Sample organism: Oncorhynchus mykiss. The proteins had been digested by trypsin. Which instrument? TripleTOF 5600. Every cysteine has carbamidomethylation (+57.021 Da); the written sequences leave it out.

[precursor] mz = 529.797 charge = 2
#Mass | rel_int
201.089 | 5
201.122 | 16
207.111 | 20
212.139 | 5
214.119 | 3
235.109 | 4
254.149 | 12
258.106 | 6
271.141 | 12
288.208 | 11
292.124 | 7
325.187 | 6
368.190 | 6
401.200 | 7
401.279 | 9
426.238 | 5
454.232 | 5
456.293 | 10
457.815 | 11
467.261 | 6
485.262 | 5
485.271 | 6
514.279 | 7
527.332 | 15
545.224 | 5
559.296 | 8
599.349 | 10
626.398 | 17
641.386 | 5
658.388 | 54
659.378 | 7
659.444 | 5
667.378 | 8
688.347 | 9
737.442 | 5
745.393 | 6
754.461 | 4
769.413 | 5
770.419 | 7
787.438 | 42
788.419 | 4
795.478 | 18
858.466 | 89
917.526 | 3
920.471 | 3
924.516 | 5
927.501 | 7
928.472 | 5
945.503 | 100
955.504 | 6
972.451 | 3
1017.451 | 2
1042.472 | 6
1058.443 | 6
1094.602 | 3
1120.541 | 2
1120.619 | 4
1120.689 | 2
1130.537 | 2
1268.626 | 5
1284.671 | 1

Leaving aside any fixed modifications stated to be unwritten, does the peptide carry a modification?
No, none to report.

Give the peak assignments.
[(288.208, "y2"), (401.279, "y3"), (658.388, "y5"), (787.438, "y6"), (858.466, "y7"), (945.503, "y8"), (201.122, "b2"), (401.200, "b4"), (769.413, "y6-H2O"), (770.419, "y6-NH3"), (927.501, "y8-H2O"), (928.472, "y8-NH3"), (254.149, "b3-H2O"), (258.106, "int EQ")]

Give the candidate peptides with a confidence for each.
* LSAEQELIR	0.99